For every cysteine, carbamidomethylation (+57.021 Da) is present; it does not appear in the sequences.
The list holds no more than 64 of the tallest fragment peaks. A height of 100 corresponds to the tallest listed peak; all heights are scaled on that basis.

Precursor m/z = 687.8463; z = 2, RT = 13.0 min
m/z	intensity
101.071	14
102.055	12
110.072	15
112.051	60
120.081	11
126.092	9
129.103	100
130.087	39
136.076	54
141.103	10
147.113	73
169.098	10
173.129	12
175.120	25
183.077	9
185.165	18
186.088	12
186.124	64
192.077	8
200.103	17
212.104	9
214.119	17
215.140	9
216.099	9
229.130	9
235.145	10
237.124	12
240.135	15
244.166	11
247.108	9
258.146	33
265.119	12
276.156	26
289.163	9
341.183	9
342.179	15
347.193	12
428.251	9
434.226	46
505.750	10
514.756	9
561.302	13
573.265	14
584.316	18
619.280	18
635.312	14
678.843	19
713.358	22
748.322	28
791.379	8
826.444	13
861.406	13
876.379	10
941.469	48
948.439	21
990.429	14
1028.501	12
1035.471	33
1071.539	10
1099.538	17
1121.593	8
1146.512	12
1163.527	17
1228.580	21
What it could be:
* AQRIDEIDSAEK | high
Calculated monoisotopic mass: 1373.6787 Da
Matched intensity: 46%
Stretches of unproven order: A1-Q2, R3-D5
Assignments:
101.071	14	imm. Q
102.055	12	imm. E
110.072	15	unknown
112.051	60	unknown
120.081	11	unknown
126.092	9	unknown
129.103	100	y1-H2O
130.087	39	y1-NH3
136.076	54	unknown
141.103	10	unknown
147.113	73	y1
169.098	10	unknown
173.129	12	unknown
175.120	25	unknown
183.077	9	b2-NH3
185.165	18	unknown
186.088	12	unknown
186.124	64	unknown
192.077	8	unknown
200.103	17	b2
212.104	9	unknown
214.119	17	unknown
215.140	9	unknown
216.099	9	unknown
229.130	9	unknown
235.145	10	unknown
237.124	12	unknown
240.135	15	unknown
244.166	11	unknown
247.108	9	unknown
258.146	33	y2-H2O
265.119	12	unknown
276.156	26	y2
289.163	9	unknown
341.183	9	unknown
342.179	15	unknown
347.193	12	y3
428.251	9	unknown
434.226	46	y4
505.750	10	b9-H2O++
514.756	9	b9++
561.302	13	unknown
573.265	14	unknown
584.316	18	b5
619.280	18	unknown
635.312	14	unknown
678.843	19	prec-H2O++
713.358	22	b6
748.322	28	unknown
791.379	8	y7
826.444	13	b7
861.406	13	unknown
876.379	10	unknown
941.469	48	b8
948.439	21	unknown
990.429	14	unknown
1028.501	12	b9
1035.471	33	unknown
1071.539	10	a10
1099.538	17	b10
1121.593	8	unknown
1146.512	12	unknown
1163.527	17	unknown
1228.580	21	b11

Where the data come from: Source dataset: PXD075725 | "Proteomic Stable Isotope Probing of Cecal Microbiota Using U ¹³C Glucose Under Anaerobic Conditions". Conditions of this sample: organism: mouse cecal microbiota; treatment: 100% U-13C glucose labelling; medium: deoxygenated M9 medium with 0.3 g/L sodium thioglycolate; setting: anaerobic incubation. Proteolytic enzyme: trypsin. Mass spectrometer Orbitrap Fusion Lumos, fragmentation HCD.